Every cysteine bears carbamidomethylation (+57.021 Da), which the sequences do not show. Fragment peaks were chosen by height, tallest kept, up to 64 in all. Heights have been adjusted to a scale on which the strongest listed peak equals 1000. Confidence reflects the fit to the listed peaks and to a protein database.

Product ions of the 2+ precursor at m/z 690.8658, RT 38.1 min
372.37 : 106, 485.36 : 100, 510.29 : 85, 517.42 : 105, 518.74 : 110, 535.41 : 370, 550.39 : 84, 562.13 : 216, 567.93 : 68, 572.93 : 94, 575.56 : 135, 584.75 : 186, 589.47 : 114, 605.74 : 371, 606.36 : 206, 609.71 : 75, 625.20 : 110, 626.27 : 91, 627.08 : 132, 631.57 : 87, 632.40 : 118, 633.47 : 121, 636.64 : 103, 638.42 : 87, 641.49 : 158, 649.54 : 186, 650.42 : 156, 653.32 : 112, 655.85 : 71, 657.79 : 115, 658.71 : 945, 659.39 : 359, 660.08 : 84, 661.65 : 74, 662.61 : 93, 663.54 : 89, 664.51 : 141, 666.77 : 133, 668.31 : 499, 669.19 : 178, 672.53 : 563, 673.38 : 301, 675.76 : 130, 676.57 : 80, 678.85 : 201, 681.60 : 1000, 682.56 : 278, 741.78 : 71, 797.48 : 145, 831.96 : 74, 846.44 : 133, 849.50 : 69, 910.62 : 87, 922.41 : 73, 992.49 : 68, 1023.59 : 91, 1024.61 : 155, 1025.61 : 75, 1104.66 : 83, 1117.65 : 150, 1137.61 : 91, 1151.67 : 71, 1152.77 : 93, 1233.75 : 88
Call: VASVNIM[Oxidation]N[Deamidated]YKPK
Estimated confidence: very strong, 99%
Modified residues: oxidation on M7 and deamidation on N8
Formula: C61H101N15O19S
Precursor mass error: +3.7 ppm
Explained intensity: 29%
Bond coverage: 9 of 11
Measured neutral mass: 1379.717 Da
Fragment assignments:
372.37	y3
517.42	y4-H2O
535.41	y4
605.74	y10^2
632.40	y5-H2O
641.49	y11^2
650.42	y5
681.60	prec-H2O^2
797.48	y6
846.44	b8
910.62	y7
992.49	b9-NH3
1024.61	y8
1025.61	y8 isotope
1137.61	b10

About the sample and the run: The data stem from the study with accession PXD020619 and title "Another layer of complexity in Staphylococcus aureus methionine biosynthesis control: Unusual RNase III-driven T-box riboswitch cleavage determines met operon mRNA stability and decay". Biological source: Staphylococcus aureus subsp. aureus str. Newman. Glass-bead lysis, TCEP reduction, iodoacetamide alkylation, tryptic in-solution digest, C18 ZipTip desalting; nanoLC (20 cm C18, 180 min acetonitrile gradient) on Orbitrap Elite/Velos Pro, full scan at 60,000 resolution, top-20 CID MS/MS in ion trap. Experimental condition: strain: Newman; material: cells; medium: chemically defined medium without methionine; treatment: methionine addition after methionine deprivation; dose: 10 mM methionine; time: 60 min after methionine addition; method: Orbitrap Elite, label-free. Digest: trypsin. The method of fragmentation was CID. MS2 resolution: low (0.5 m/z tolerance).